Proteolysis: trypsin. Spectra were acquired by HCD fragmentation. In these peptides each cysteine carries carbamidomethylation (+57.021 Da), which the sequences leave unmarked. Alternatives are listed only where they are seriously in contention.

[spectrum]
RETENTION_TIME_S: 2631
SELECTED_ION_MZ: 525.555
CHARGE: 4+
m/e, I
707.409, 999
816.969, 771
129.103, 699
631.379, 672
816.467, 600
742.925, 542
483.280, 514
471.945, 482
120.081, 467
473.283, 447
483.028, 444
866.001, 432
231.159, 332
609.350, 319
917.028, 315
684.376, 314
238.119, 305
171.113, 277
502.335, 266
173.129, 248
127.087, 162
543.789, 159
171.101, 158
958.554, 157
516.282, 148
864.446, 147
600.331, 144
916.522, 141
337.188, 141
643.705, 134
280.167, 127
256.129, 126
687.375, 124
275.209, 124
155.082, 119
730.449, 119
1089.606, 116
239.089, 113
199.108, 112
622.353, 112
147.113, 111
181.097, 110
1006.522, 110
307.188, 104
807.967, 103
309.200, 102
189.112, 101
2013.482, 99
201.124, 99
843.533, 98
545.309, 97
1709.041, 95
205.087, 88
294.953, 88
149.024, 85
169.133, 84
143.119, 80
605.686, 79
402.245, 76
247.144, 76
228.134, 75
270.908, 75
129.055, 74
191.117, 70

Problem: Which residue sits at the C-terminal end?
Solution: Lysine [K].

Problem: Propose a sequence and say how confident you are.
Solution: LGPTVFAPVKMDLVENIKK
Match confidence: firm, 99%

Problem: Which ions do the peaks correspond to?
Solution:
  147.11 y1
  275.21 y2
  502.34 y4
  631.38 y5
  730.45 y6
  843.53 y7
  958.55 y8
  1089.61 y9
  545.31 y9^2
  609.35 y10^2
  707.41 y12^2
  471.95 y12^3
  742.93 y13^2
  816.47 y14^2
  866.00 y15^2
  916.52 y16^2
  643.71 y17^3
  483.03 y17^4
  171.11 b2
  129.10 y1-18
  307.19 y5-18^2
  143.12 a2
  127.09 int. GP-28
  155.08 int. GP
  173.13 int. TV-28
  181.10 int. PT-18
  199.11 int. PT
  201.12 int. TV
  228.13 int. NI
  238.12 int. GPT-18
  247.14 int. VF
  256.13 int. GPT
  516.28 int. PTVFA
  684.38 int. PVKMDL
  120.08 imm. F
  483.28 y17^4 isotope
  816.97 y14^2 isotope